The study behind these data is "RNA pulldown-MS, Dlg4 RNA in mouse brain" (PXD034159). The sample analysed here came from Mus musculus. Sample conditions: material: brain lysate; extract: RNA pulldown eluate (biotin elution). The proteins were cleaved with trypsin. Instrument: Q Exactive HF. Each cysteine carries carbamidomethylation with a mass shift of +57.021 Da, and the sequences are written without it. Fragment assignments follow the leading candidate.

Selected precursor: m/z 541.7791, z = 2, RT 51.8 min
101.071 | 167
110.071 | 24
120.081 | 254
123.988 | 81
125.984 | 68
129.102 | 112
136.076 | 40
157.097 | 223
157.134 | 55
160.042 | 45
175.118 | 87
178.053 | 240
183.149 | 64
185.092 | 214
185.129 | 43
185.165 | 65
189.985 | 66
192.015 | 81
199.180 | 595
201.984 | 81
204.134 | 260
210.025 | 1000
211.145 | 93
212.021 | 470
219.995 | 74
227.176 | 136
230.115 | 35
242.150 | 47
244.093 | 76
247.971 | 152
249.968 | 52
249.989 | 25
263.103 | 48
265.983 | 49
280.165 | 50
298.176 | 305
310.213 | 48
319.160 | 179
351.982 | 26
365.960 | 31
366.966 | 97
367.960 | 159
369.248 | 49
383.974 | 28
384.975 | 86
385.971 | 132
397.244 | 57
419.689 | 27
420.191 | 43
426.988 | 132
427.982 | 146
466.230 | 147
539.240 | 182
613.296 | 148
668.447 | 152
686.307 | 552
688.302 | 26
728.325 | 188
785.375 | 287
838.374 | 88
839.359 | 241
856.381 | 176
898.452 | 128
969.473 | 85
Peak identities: 175.118 y_1 +R, 539.240 y_4 +GFC, 686.307 y_5 +F, 785.375 y_6 +V, 898.452 y_7 +L, 185.092 b_2 +SP, 298.176 b_3 +L, 397.244 b_4 +V, 280.165 b_3-18, 157.097 a_2, 369.248 a_4, 310.213 int PLV, 120.081 immonium F
Rank 1: SPLVFGFCR (very likely, 90%)
Mods: only the fixed ones
Monoisotopic mass: 1081.5379 Da
Bonds covered: 5 of 8
From protein: Histidine-rich glycoprotein (Hrg, Q9ESB3)
Position in protein: 209-217
Taxon: Mus musculus
Precursor neutral mass: 1081.544 Da
Order not shown by the fragments: S1-P2, G6-C8